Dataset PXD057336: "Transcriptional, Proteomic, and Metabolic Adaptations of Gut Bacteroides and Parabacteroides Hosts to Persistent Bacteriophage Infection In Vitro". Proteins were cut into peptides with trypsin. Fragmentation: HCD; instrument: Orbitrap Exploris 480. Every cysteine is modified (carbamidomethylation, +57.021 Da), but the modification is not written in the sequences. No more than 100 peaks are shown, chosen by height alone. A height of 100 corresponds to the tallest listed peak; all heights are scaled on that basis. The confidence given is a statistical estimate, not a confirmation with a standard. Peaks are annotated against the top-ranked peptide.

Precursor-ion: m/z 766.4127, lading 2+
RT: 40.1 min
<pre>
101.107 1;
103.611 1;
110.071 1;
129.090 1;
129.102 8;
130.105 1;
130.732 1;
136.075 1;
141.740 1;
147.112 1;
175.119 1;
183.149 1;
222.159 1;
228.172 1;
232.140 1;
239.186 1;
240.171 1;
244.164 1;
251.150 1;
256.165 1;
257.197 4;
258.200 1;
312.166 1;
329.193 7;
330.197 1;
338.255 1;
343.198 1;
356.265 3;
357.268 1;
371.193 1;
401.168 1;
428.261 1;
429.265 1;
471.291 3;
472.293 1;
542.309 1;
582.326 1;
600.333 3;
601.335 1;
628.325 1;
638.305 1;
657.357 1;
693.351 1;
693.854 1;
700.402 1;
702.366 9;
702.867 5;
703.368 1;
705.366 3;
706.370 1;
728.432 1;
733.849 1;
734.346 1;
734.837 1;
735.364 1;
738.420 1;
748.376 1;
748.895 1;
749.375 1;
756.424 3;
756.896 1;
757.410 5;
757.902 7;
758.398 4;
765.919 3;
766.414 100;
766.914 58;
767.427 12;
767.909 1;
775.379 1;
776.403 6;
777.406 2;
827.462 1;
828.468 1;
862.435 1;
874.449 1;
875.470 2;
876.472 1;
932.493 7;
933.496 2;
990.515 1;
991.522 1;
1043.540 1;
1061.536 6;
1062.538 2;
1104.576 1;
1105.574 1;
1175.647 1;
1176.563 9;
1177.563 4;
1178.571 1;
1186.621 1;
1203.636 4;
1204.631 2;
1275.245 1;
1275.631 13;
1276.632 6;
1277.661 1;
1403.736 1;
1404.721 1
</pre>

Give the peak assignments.
a1 at 101.107, imm Y at 136.075, y1 at 175.119, internal-KV at 228.172, y2 at 232.140, b2-H2O at 239.186, b2-NH3 at 240.171, b2 at 257.197, b2 isotope at 258.200, y3-NH3 at 312.166, y3 at 329.193, y3 isotope at 330.197, b3-H2O at 338.255, internal-KVD at 343.198, b3 at 356.265, b3 isotope at 357.268, internal-VDEG at 401.168, y4 at 428.261, y4 isotope at 429.265, b4 at 471.291, b4 isotope at 472.293, y5 at 542.309, b5-H2O at 582.326, b5 at 600.333, b5 isotope at 601.335, b6 at 657.357, y13-NH3++ at 693.854, y13++ at 702.366, y13++ isotope at 702.867, y13++ 2nd isotope at 703.368, y6 at 705.366, y6 isotope at 706.370, a7 at 728.432, b7-H2O at 738.420, b7 at 756.424, p-H2O++ at 757.410, p-NH3++ at 757.902, p-NH3++ isotope at 758.398, p++ at 766.414, p++ isotope at 766.914, y7 at 776.403, y7 isotope at 777.406, b8 at 827.462, b8 isotope at 828.468, y8 at 875.470, y8 isotope at 876.472, y9 at 932.493, y9 isotope at 933.496, b9 at 990.515, b9 isotope at 991.522, y10 at 1061.536, y10 isotope at 1062.538, b10 at 1104.576, b10 isotope at 1105.574, a11 at 1175.647, y11 at 1176.563, y11 isotope at 1177.563, y11 2nd isotope at 1178.571, b11 at 1203.636, b11 isotope at 1204.631, y12 at 1275.631, y12 isotope at 1276.632, y13 at 1403.736

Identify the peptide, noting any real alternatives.
KKVDEGVAYNVPGR
Est. probability: 0.99

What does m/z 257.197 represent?
m/z 257.197 represents b2, namely the first 2 residues (KK), charge 1+.

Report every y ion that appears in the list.
y1, y2, y3, y4, y5, y6, y7, y8, y9, y10, y11, y12 and y13.

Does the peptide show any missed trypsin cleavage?
Uncut after K1 and K2; total 2.